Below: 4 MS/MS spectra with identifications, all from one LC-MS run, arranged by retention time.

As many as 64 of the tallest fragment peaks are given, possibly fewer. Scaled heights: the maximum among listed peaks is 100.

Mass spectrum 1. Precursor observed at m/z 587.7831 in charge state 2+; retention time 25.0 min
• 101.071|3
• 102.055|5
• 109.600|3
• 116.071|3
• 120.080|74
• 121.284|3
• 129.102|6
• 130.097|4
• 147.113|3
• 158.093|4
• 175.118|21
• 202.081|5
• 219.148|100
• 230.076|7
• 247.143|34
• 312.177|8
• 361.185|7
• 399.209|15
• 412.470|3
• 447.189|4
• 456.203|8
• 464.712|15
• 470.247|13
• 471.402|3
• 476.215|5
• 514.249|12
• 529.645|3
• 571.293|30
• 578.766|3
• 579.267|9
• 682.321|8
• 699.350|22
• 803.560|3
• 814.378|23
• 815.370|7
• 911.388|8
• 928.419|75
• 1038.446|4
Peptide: FVNDQTASHR 99%
Chemical formula: C49H75N17O17 | Measured neutral mass: 1173.552 Da | Residues the ladder does not order: none
Peak assignments: 101.071 -> Imm-Q, 120.080 -> Imm-F, 158.093 -> y1-NH3, 175.118 -> y1, 202.081 -> int(ND-CO), 219.148 -> a2, 230.076 -> int(ND), 247.143 -> b2, 312.177 -> y2, 361.185 -> b3, 399.209 -> y3, 456.203 -> y8-NH3²⁺, 464.712 -> y8²⁺, 470.247 -> y4, 476.215 -> b4, 514.249 -> y9²⁺, 571.293 -> y5, 579.267 -> prec-NH3²⁺, 682.321 -> y6-NH3, 699.350 -> y6, 814.378 -> y7, 815.370 -> y7+i, 911.388 -> y8-NH3, 928.419 -> y8

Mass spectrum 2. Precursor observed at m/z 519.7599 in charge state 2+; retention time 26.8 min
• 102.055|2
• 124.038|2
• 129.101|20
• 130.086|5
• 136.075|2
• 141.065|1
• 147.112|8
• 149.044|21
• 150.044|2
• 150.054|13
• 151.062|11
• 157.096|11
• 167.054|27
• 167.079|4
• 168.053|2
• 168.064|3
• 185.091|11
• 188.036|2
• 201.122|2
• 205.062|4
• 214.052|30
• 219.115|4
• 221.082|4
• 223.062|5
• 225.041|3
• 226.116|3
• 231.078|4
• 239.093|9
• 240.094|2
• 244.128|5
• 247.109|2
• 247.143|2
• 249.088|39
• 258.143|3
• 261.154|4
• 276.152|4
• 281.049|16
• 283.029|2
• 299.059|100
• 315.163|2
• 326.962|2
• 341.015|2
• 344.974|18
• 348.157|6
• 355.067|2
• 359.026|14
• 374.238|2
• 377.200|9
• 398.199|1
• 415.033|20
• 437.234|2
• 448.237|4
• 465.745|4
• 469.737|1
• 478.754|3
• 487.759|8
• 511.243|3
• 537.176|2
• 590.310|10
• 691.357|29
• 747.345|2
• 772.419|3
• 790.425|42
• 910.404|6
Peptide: TM[+15.9949]VTAAATEK 99%
Chemical formula: C42H75N11O17S | Measured neutral mass: 1037.505 Da | Residues the ladder does not order: T1-M2
Peak assignments: 102.055 -> Imm-E, 129.101 -> y1-H2O, 130.086 -> y1-NH3, 147.112 -> y1, 185.091 -> b2-CH4SO, 226.116 -> int(TAA-H2O), 231.078 -> b2-H2O, 244.128 -> int(TAA), 249.088 -> b2, 258.143 -> y2-H2O, 276.152 -> y2, 315.163 -> int(TAAA), 348.157 -> b3, 377.200 -> y3, 448.237 -> y4, 487.759 -> prec-CH4SO²⁺, 511.243 -> prec-NH3²⁺, 590.310 -> y6, 691.357 -> y7, 772.419 -> y8-H2O, 790.425 -> y8

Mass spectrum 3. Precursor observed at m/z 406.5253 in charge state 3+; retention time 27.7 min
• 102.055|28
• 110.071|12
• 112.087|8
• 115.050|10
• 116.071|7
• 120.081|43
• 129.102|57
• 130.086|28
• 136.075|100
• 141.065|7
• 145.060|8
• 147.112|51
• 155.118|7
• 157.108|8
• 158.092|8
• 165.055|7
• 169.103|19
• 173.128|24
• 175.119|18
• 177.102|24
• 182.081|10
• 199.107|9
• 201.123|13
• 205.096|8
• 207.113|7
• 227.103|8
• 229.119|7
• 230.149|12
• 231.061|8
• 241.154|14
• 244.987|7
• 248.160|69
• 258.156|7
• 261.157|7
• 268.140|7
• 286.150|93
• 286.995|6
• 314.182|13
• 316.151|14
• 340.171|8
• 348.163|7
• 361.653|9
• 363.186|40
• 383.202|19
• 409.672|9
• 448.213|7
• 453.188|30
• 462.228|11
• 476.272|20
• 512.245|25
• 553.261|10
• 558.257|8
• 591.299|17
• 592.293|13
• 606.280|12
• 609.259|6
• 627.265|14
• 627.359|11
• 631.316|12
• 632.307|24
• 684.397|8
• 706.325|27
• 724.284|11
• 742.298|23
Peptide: REPEDDIDTK 99%
Chemical formula: C49H80N14O22 | Measured neutral mass: 1216.554 Da | Residues the ladder does not order: R1-E2
Peak assignments: 102.055 -> Imm-E, 112.087 -> Imm-R-NH3, 116.071 -> y2-NH3²⁺, 129.102 -> y1-H2O, 130.086 -> y1-NH3, 147.112 -> y1, 199.107 -> int(EP-CO), 201.123 -> int(DI-CO), 227.103 -> int(EP), 229.119 -> int(DI), 230.149 -> y2-H2O, 231.061 -> int(DD), 248.160 -> y2, 258.156 -> a2, 268.140 -> b2-H2O, 286.150 -> b2, 363.186 -> y3, 383.202 -> b3, 409.672 -> y7-NH3²⁺, 476.272 -> y4, 512.245 -> b4, 591.299 -> y5, 592.293 -> y5+i, 609.259 -> b5-H2O, 627.265 -> b5, 706.325 -> y6, 724.284 -> b6-H2O, 742.298 -> b6

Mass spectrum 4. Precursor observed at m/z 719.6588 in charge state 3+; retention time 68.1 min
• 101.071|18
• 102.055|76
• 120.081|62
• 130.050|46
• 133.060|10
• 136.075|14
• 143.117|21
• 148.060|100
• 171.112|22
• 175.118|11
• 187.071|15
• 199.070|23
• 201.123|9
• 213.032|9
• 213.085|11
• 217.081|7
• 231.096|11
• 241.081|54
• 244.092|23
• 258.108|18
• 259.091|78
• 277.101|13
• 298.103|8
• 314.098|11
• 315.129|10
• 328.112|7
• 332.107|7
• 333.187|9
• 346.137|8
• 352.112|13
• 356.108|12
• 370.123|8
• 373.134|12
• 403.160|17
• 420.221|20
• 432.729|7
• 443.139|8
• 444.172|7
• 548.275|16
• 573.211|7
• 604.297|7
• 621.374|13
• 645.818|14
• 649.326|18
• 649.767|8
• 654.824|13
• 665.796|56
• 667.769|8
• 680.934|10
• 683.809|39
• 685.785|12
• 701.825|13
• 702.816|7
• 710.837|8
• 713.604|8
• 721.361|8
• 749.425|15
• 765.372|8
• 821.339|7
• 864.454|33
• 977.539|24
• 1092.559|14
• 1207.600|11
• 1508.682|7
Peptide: VALSHLQDIDDTEADQEEE 90%
Chemical formula: C88H137N23O40 | Measured neutral mass: 2155.955 Da | Residues the ladder does not order: V1-A2, L3-L6, E13-E17
Peak assignments: 101.071 -> Imm-Q, 102.055 -> Imm-E, 130.050 -> y1-H2O, 143.117 -> a2, 148.060 -> y1, 171.112 -> b2, 259.091 -> y2-H2O, 277.101 -> y2, 314.098 -> int(DDT-H2O), 315.129 -> int(ADQ), 332.107 -> int(DDT), 373.134 -> int(DQE), 432.729 -> b8²⁺, 444.172 -> int(EADQ), 604.297 -> b11²⁺, 621.374 -> b6, 645.818 -> b12-H2O²⁺, 654.824 -> b12²⁺, 710.837 -> b13-NH3²⁺, 749.425 -> b7, 864.454 -> b8, 977.539 -> b9, 1092.559 -> b10, 1207.600 -> b11

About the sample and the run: The origin of the sample is Arabidopsis thaliana. Stress-specific interactors of the SUMO E2 enzyme SCE1 were studied by anti-GFP immunoprecipitation from Arabidopsis root cultures under control, salt, mannitol and flg22 treatments. Root lines expressing GFP-tagged VAM3 or SHR served as negative controls for non-specific binding. The sample: material: root culture anti-GFP immunoprecipitate; genotype: pMDS1-SHR (GFP negative control line). The digestion used trypsin. Measurements were performed with Q Exactive as the instrument.